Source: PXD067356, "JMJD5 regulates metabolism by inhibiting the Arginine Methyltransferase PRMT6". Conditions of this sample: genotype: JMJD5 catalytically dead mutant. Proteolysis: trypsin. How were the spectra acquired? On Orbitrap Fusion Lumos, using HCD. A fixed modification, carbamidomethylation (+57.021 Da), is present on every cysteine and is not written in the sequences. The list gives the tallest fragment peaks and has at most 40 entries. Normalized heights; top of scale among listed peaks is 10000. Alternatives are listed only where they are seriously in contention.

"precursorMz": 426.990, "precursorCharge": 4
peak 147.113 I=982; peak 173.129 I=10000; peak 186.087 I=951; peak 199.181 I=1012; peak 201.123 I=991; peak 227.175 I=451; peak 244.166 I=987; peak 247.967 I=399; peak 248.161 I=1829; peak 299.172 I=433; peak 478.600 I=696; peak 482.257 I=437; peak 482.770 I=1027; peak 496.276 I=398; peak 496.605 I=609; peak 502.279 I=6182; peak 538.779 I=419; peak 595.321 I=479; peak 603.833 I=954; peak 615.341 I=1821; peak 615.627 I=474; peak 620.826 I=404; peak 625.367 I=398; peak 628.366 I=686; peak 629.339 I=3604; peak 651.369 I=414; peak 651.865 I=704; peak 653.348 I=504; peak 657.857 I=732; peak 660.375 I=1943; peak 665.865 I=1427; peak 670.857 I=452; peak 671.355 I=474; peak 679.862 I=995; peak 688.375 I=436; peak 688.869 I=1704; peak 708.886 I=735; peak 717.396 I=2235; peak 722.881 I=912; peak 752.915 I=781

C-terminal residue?
Lysine, i.e. K.

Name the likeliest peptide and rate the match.
SIANLIERRQFETK (confidence 0.99)

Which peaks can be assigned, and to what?
y1: 147.11
a2: 173.13
int(AN): 186.09
int(LI-CO): 199.18
b2: 201.12
int(LI): 227.18
a3: 244.17
y2: 248.16
int(IAN): 299.17
y11³⁺: 478.60
b5-NH3: 482.26
y7²⁺: 482.77
y12³⁺: 502.28
y8-NH3²⁺: 538.78
y9-NH3²⁺: 595.32
y9²⁺: 603.83
y10-H2O²⁺: 651.37
y10-NH3²⁺: 651.87
y10²⁺: 660.38
y11-NH3²⁺: 708.89
y11²⁺: 717.40
y12²⁺: 752.92

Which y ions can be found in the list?
y1, y2, y7, y9, y10, y11 and y12.